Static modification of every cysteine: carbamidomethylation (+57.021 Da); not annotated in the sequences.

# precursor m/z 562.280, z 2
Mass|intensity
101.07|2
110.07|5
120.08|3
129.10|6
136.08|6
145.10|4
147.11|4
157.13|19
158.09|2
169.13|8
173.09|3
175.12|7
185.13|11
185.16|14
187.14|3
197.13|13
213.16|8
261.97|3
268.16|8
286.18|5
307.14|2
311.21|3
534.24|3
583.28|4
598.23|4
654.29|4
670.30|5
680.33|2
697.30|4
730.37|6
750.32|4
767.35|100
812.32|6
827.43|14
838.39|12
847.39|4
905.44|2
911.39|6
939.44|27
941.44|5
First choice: LVVDVGSM(ox)CK (90%)
Molecular formula: C46H82N12O16S2
Calculated monoisotopic mass: 1122.5413 Da
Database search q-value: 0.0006
Neutral mass: 1122.545 Da
Order taken from the database: L1-V2, G6-M8
Fragment assignments: 185.16 [a2+], 213.16 [b2+], 129.10 [y1-H2O+], 812.32 [y7+], 911.39 [y8+], 847.39 [y8-CH4SO+], 598.23 [y5+], 697.30 [y6+], 147.11 [y1+], 307.14 [y2+]

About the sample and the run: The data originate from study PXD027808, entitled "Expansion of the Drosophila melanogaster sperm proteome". The biological source of the sample is Drosophila melanogaster. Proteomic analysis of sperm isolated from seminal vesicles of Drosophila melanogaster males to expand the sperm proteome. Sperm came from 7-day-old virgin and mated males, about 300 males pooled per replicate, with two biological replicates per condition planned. Conditions of this sample: strain: w1118; material: sperm from seminal vesicles; time: 7 days old; medium: cornmeal medium. Proteins were cut into peptides with trypsin. Spectra from Q Exactive.